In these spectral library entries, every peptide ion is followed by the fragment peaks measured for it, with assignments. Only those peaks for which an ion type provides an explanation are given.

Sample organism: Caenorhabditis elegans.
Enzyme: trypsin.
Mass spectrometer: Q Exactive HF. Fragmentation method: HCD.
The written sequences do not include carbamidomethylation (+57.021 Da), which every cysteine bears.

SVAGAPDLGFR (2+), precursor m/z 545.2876
86.097 62 L/I immonium
120.081 6 F immonium
159.113 100 a2
175.119 22 y1
187.108 40 b2
200.102 7 int(AGA)
352.690 26 y6++
492.294 24 y4
704.368 39 y6
832.428 29 y8
903.473 37 y9
Assignment confidence: 0.99

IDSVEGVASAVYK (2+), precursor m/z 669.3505
129.102 33 y1-H2O
136.076 100 Y immonium
147.113 17 y1
159.113 38 int(SV-CO)
187.108 28 int(SV)
201.123 44 a2
229.118 83 b2
230.114 10 int(ASA)
298.141 71 b3-H2O
310.177 28 y2
316.151 45 b3
369.213 34 y7++
409.242 11 y3
480.282 9 y4
567.312 25 y5
638.350 51 y6
794.444 58 y8
923.479 70 y9
1109.580 38 y11
Assignment confidence: 0.99